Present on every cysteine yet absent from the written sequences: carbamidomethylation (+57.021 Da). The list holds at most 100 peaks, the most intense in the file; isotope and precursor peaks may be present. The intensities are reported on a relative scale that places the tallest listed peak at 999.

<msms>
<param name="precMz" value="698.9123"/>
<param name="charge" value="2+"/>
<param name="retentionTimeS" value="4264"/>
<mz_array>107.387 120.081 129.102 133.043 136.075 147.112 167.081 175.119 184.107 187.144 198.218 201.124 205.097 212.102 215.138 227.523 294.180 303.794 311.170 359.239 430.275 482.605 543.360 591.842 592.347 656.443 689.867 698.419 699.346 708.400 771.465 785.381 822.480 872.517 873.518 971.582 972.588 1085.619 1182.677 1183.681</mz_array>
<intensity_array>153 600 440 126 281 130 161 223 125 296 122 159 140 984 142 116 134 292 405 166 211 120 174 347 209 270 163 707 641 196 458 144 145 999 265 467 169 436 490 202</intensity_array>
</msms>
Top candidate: LTPNVTDIIAIAR, very strong, 99%
PTMs: none; Chemical formula: C62H109N17O19; Theoretical neutral mass: 1395.8086 Da; Mass error: +1.1 ppm; Matched intensity: 61%; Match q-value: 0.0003; Source protein: Dihydropyrimidine dehydrogenase [NADP(+)] (LOC116293513, A0A6P8HKB1); Residues: 709-721; Order not fixed by the main ion series: L1-T2, I11-A12
Ion assignments:
mz,ion
175.119,y1
359.239,y3
430.275,y4
543.360,y5
656.443,y6
771.465,y7
872.517,y8
971.582,y9
1085.619,y10
1182.677,y11
591.842,y11(2+)
215.138,b2
294.180,b3-H2O
187.144,a2
184.107,int PN-CO
201.124,int VT
212.102,int PN
311.170,int PNV
592.347,y11(2+) 13C
873.518,y8 13C
972.588,y9 13C
1183.681,y11 13C

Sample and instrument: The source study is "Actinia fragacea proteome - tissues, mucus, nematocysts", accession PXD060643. The sample was obtained from Actinia fragacea. Sample details: material: nematocysts; extract: SDT buffer protein extract, trypsin digest. Proteins were subjected to digestion with trypsin. The spectra were recorded on Q Exactive HF.